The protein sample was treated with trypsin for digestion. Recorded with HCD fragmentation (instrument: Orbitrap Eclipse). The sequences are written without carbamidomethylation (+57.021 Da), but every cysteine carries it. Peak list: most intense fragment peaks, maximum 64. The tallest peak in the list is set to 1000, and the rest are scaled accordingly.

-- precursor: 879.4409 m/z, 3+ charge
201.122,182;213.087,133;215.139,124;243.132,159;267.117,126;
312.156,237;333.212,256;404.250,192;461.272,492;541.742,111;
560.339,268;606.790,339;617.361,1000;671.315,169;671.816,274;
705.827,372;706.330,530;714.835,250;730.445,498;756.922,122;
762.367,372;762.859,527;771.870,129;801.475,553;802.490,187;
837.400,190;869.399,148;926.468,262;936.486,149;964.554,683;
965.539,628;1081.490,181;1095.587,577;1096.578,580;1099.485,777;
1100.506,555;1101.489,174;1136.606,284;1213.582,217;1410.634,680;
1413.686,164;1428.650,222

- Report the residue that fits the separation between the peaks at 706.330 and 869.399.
  Spacing 163.069 -> tyrosine (Y), residue mass 163.063.

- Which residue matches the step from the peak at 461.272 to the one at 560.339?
  Spacing 99.067 -> valine (V), residue mass 99.068.

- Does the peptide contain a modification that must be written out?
  The answer is no.

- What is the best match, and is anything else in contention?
  1) LPSFSSSYTELESIMYALGVGASVK (prob. 98%)

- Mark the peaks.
  617.361: y7
1099.485: b10
964.554: y10
1410.634: b13-H2O
1095.587: y11
801.475: y9
706.330: b7
730.445: y8
461.272: y5
560.339: y6
333.212: y3
1428.650: b13
1213.582: y23(2+)
404.250: y4
201.122: int(SI)
1081.490: b10-H2O
243.132: int(EL)
869.399: b8
215.139: int(EL-CO)

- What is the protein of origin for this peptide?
  Peroxisomal multifunctional enzyme type 2 (H671_2g5588, A0A061IM51), residues 331 to 355 (not unique: other genes encoding it, 3).

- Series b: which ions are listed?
  b7, b8, b10 and b13.

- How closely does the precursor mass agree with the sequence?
  Expected m/z 879.4437; deviation -3.1 ppm.